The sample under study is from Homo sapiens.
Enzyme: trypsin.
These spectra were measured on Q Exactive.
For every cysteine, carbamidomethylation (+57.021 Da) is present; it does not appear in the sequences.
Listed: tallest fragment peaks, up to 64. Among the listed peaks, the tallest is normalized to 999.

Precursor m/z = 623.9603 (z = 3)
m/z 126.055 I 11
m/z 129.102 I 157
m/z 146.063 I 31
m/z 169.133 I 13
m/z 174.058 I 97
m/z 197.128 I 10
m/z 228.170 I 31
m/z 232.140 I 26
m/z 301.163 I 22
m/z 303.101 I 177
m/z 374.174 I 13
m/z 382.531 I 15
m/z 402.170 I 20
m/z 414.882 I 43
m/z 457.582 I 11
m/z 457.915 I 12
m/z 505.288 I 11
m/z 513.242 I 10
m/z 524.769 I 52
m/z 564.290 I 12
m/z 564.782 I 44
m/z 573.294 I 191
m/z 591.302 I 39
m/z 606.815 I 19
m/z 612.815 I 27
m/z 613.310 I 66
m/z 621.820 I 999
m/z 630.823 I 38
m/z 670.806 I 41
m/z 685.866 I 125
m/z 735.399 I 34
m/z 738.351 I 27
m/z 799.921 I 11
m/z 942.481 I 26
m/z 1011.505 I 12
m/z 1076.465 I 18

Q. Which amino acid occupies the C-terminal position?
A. The residue is arginine (R).

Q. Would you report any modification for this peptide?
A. Yes. Present: acetylation on the N-terminus and phosphorylation on S14.

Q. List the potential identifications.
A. [Acetyl]-MEVKPPPGRPQPDS[Phospho]GR, 99%

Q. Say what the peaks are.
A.
  621.820 b11-NH3^2
  573.294 y11-H3PO4^2
  303.101 b2
  685.866 y13-H3PO4^2
  174.058 b1
  524.769 y10-H3PO4^2
  670.806 y12^2
  591.302 precursor-H3PO4^3
  735.399 y14-H3PO4^2
  146.063 a1
  228.170 int VK
  738.351 y7-H3PO4
  232.140 y2
  301.163 y3-H3PO4
  402.170 b3
  374.174 a3
  505.288 int PPPGR
  799.921 y15-H3PO4^2
  513.242 b4-NH3

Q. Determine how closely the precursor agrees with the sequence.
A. Referenced to the computed m/z of 623.9608, the error is -0.7 ppm.